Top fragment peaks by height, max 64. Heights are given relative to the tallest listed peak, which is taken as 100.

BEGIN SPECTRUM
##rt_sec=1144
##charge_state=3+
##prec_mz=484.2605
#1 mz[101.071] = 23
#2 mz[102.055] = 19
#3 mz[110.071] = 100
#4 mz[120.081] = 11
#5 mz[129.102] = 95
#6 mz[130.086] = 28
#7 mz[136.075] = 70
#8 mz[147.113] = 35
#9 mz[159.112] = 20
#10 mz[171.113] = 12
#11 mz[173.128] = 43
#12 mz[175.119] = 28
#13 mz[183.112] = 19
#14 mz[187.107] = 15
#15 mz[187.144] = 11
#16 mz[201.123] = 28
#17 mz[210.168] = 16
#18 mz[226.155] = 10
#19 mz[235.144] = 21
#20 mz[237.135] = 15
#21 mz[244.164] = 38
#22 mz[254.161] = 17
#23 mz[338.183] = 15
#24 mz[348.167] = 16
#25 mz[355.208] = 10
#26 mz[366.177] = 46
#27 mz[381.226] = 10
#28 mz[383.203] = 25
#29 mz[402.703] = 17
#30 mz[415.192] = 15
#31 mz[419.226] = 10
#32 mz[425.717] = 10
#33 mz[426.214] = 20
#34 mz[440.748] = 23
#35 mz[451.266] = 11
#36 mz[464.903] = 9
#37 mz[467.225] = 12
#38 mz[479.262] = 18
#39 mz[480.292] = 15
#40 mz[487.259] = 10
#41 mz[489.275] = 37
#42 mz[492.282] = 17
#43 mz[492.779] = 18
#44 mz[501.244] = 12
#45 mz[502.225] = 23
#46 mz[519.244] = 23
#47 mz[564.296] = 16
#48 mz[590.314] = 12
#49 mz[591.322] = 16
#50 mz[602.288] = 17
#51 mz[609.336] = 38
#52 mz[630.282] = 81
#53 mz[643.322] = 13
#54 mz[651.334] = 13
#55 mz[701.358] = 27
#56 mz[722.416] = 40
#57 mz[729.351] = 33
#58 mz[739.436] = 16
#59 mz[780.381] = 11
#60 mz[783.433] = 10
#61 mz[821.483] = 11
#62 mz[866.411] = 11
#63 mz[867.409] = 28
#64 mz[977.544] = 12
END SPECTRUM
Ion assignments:
Imm-H: 110.071
y1-H2O: 129.102
b5: 630.282
int. EVH: 366.177
y6: 722.416
y2: 244.164
y5: 609.336
y1: 147.113
b6: 729.351
y1-NH3: 130.086
a6: 701.358
b4: 502.225
Imm-Q: 101.071
Imm-E: 102.055
int. IEVH: 479.262
a5: 602.288
int. EVH-H2O: 348.167
y5-H2O: 591.322
b3: 415.192
y4: 480.292
y7: 821.483
y2-H2O: 226.155
y3: 381.226
Putative peptide: REESQVIEVHPK (prob. 0.99)
Elemental formula: C62H103N19O21 | Monoisotopic mass: 1449.7576 Da | Share of listed intensity explained: 50% | Cleavages seen: 9 of 11 | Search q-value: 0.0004 | Measured neutral mass: 1449.760 Da

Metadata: enzyme=trypsin. Acquisition was done on Q Exactive HF.